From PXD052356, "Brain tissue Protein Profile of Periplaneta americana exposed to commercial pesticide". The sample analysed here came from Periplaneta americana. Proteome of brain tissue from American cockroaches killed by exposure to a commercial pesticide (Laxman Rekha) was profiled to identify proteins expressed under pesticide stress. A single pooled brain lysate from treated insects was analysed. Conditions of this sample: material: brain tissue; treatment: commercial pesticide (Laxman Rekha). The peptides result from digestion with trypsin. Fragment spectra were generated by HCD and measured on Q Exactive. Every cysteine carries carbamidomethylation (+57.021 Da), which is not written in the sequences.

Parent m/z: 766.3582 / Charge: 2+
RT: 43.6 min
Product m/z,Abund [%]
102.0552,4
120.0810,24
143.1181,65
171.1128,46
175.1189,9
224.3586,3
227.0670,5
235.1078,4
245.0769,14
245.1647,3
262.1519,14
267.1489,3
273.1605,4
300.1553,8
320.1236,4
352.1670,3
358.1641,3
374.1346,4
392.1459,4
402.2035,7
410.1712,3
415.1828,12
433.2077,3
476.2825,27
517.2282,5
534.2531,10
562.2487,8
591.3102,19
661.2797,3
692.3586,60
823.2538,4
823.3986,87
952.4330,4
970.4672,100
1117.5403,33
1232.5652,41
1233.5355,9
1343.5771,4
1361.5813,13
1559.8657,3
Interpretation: GLEDFFMTDTISR [99%]
Explained intensity: 88%
Cleavages seen: 10 of 12
Source protein: NADH dehydrogenase Fe-S protein subunit 1 ndufs1 (NDUFS1_2, A0ABQ8TBM2)
Measured neutral mass: 1530.702 Da
Order taken from the database: G1-L2, T10-I11
Labelled peaks:
- 970.4672: y8
- 823.3986: y7
- 143.1181: a2
- 692.3586: y6
- 171.1128: b2
- 1232.5652: y10
- 1117.5403: y9
- 476.2825: y4
- 120.0810: F immonium
- 591.3102: y5
- 245.0769: int(ED)
- 262.1519: y2
- 415.1828: b4
- 534.2531: a5
- 175.1189: y1
- 562.2487: b5
- 300.1553: b3
- 227.0670: int(ED-H2O)
- 102.0552: E immonium
- 392.1459: int(EDF)
- 374.1346: int(EDF-H2O)
- 358.1641: int(LED)
- 410.1712: int(DFF)